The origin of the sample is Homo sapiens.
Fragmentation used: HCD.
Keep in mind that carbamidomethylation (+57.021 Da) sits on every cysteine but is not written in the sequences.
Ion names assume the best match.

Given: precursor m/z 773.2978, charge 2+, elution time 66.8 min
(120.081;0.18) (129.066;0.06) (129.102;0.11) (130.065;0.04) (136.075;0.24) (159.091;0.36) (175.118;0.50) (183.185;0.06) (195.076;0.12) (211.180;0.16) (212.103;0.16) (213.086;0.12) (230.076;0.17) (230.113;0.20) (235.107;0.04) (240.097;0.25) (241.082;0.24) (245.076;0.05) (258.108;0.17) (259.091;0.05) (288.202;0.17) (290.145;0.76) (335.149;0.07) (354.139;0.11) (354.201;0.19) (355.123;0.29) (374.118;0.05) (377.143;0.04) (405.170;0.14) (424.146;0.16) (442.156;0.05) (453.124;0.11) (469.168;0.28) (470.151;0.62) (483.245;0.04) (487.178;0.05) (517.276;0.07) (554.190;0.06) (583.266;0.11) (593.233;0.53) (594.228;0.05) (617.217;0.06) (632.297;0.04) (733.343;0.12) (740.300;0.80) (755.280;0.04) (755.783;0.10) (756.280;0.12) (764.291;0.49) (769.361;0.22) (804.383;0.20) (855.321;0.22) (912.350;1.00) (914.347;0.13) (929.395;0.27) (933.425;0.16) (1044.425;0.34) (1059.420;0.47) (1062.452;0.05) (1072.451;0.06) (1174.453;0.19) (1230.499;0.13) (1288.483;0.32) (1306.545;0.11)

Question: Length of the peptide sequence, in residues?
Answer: The peptide has 13 residues.

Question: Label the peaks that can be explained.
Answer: y8 at 912.350 | y6 at 740.300 | y2 at 290.145 | b4-NH3 at 470.151 | y5 at 593.233 | y1 at 175.118 | precursor-H2O(2+) at 764.291 | y9 at 1059.420 | y11 at 1288.483 | b3-NH3 at 355.123 | b4-H2O at 469.168 | b2-H2O at 240.097 | b2-NH3 at 241.082 | y7 at 855.321 | a2 at 230.113 | y10 at 1174.453 | imm(F) at 120.081 | int(ND) at 230.076 | b2 at 258.108 | y3 at 405.170 | b3-H2O at 354.139 | b5-NH3 at 617.217 | b4 at 487.178 | int(NDF) at 377.143

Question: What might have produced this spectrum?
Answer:
#1 QENDFGDFGMDDR: firm

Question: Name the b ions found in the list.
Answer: b2 and b4.